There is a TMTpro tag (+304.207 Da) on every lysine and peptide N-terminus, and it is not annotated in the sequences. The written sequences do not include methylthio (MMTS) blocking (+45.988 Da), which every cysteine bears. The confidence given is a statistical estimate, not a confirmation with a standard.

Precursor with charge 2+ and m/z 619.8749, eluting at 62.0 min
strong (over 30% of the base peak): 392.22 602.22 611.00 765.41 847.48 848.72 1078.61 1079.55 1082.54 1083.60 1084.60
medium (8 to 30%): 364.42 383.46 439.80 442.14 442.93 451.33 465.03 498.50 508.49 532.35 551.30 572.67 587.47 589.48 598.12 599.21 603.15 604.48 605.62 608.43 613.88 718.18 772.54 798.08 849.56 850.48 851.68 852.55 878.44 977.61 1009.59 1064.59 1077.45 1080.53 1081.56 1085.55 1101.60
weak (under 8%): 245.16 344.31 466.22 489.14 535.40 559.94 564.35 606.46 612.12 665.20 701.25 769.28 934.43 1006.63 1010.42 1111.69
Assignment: SPLYLVSR (prob. 0.99)
Modified residues: only the fixed ones | Chemical formula: C51[13C]7H96N12[15N]2O15 | Calculated monoisotopic mass: 1237.7355 Da | Explained intensity: 25% | Bonds covered: 7 of 7 | From protein: Protein ELYS (AHCTF1, Q8WYP5) | Location: 1142-1149 | Species: Homo sapiens | Precursor neutral mass: 1237.735 Da
Peaks accounted for:
- 847.48: y_7
- 392.22: b_1
- 489.14: b_2
- 602.22: b_3
- 765.41: b_4
- 878.44: b_5
- 977.61: b_6
- 1064.59: b_7
- 245.16: y_2-NH3
- 611.00: parent-H2O^2+

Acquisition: Sample species: Homo sapiens. Recorded for this sample: strain: neuroblastoma cell line expressing inducible ALK-BirA*; material: cells; extract: streptavidin pull-down of biotinylated proteins. Digested with trypsin. Setup: Orbitrap Fusion Lumos, CID. Fragment m/z values are accurate only to about 0.5.